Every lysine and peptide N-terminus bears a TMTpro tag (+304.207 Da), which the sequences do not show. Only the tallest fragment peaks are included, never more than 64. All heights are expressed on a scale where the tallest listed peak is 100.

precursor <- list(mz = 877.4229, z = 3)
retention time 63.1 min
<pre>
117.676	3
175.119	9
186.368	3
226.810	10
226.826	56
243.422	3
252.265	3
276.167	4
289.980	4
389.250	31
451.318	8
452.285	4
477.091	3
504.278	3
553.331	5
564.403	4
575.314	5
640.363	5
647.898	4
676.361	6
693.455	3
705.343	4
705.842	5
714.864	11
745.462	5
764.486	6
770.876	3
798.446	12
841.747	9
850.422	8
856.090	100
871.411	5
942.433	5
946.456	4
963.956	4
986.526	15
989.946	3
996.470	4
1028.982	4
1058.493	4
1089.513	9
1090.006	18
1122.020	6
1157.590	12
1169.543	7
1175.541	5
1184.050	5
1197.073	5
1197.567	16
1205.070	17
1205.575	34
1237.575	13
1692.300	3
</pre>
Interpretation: FTSWM[+15.9949]GGDRDGNPNVTADITR
Confidence in the match: firm
Close rivals: none found
Chemical formula: C105[13C]7H173N31[15N]2O38S
Precursor mass error: -1.8 ppm
Share of listed intensity explained: 40%
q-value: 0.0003
Order taken from the database: W4-D8, R9-D10, G11-N12, P13-V15
Ion assignments: 175.12 -> y1, 276.17 -> y2, 389.25 -> y3, 452.29 -> b1, 504.28 -> y4, 553.33 -> b2, 575.31 -> y5, 640.36 -> b3, 676.36 -> y6, 714.86 -> y13 2+, 856.09 -> prec-CH4SO 3+, 986.53 -> y9, 1157.59 -> y11, 1169.54 -> b19-NH3 2+

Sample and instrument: Protein cleavage by trypsin. Acquired on Orbitrap Fusion Lumos.